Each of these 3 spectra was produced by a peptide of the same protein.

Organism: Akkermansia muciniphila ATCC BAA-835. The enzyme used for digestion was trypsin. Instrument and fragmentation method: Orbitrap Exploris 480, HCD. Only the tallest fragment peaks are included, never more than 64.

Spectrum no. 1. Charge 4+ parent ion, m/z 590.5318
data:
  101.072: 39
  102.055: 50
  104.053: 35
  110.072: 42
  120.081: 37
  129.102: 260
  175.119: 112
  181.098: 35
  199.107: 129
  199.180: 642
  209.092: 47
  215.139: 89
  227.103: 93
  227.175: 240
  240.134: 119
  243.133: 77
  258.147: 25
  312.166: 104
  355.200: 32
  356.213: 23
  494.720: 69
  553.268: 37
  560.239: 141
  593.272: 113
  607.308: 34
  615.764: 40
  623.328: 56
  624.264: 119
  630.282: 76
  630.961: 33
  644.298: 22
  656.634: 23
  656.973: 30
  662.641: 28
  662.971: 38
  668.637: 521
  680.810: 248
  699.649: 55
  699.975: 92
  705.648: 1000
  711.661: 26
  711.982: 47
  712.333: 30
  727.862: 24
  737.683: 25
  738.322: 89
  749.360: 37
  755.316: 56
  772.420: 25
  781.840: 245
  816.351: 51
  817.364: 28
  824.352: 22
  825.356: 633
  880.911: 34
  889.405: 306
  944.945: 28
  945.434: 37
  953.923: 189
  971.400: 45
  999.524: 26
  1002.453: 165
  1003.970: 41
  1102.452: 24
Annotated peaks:
101.072,immonium Q
102.055,immonium E
104.053,immonium M
120.081,immonium F
175.119,y1
199.107,int. EP-28
199.180,a2
209.092,int. EP-18
215.139,int. IE-28
227.103,int. EP
227.175,b2
243.133,int. IE
312.166,y4^2+
355.200,int. PEK
356.213,b3
494.720,y7^2+
560.239,y8^2+
593.272,y14^3+
623.328,y4
624.264,y9^2+
668.637,y16^3+
680.810,y10^2+
738.322,y11^2+
781.840,y12^2+
816.351,y13-18^2+
825.356,y13^2+
889.405,y14^2+
953.923,y15^2+
971.400,y7-17
1002.453,y16^2+
1102.452,y8-17
Call: IIEPEKSSDLQMFCDRYER, probability 99%

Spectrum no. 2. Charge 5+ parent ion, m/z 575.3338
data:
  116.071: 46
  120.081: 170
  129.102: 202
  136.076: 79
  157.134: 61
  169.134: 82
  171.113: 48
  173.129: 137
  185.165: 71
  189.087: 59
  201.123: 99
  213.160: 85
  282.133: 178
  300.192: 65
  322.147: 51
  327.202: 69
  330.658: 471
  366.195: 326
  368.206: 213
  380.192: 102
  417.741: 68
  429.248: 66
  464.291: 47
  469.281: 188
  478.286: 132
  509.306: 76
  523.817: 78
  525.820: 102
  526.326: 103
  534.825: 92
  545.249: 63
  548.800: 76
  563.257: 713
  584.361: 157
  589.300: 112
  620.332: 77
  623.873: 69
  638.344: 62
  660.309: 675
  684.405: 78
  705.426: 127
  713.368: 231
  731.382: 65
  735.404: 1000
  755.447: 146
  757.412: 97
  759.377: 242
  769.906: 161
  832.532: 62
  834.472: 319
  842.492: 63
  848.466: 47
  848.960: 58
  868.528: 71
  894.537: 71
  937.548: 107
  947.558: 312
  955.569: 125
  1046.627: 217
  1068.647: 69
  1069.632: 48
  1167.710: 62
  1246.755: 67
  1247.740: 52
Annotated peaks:
120.081,immonium F
129.102,y1-18
136.076,immonium Y
173.129,int. IS-28
185.165,int. IV-28
201.123,int. IS
213.160,int. IV
282.133,b4^2+
300.192,int. SIV
322.147,b5-17^2+
327.202,int. PTK
330.658,b5^2+
368.206,y6^2+
380.192,b6^2+
417.741,y7^2+
429.248,int. PLFA
509.306,y4
523.817,y9^2+
545.249,b4-18
563.257,b4
589.300,int. PEFSK
623.873,y11^2+
638.344,y5
660.309,b5
684.405,int. PTKPLF
705.426,y19^3+
731.382,a6
735.404,y6
757.412,b13^2+
759.377,b6
834.472,y7
848.466,b15-18^2+
848.960,b15-17^2+
894.537,y16^2+
947.558,y8
1046.627,y9
1069.632,b19^2+
1246.755,y11
Call: YRQDPVPTKPLFAISIVLVPEFSKK, probability 99%

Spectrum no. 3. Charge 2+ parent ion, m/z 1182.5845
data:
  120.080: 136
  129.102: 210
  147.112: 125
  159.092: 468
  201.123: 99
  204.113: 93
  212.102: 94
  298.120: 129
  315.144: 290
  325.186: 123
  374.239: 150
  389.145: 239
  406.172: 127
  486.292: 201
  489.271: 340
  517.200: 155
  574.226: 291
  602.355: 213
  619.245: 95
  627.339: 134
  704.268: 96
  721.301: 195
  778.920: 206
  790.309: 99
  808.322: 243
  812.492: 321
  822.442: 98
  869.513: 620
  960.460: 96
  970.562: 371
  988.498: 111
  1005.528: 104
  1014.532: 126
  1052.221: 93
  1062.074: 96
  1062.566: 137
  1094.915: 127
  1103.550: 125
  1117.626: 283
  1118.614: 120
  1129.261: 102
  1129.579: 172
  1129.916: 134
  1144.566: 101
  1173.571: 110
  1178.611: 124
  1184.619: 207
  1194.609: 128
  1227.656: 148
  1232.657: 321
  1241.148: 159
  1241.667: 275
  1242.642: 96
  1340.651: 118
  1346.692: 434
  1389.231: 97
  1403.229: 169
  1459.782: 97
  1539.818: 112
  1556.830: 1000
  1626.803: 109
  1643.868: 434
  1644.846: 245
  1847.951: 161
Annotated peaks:
120.080,immonium F
129.102,y1-18
147.112,y1
159.092,immonium W
315.144,int. WQ
325.186,int. PLN
374.239,y3
389.145,b3
489.271,y4
517.200,b4
574.226,b5
602.355,y5
704.268,b6-17
721.301,b6
778.920,y14^2+
790.309,b7-18
808.322,b7
812.492,y7
822.442,y15^2+
869.513,y8
970.562,y9
988.498,y18^2+
1117.626,y10
1173.571,p-18^2+
1232.657,y11
1346.692,y12
1459.782,y13
1539.818,y14-17
1556.830,y14
1643.868,y15
1847.951,y17
Call: SDWQGFSPLNDFTGPLLDNLK, probability 99%

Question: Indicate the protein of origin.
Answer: Phosphate acetyltransferase (Amuc_1428, B2UKX7).

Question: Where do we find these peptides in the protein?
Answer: SDWQGFSPLNDFTGPLLDNLK (2-22), IIEPEKSSDLQMFCDRYER (78-96), YRQDPVPTKPLFAISIVLVPEFSKK (150-174).

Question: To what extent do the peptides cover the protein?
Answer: 18% (65 of 363 residues).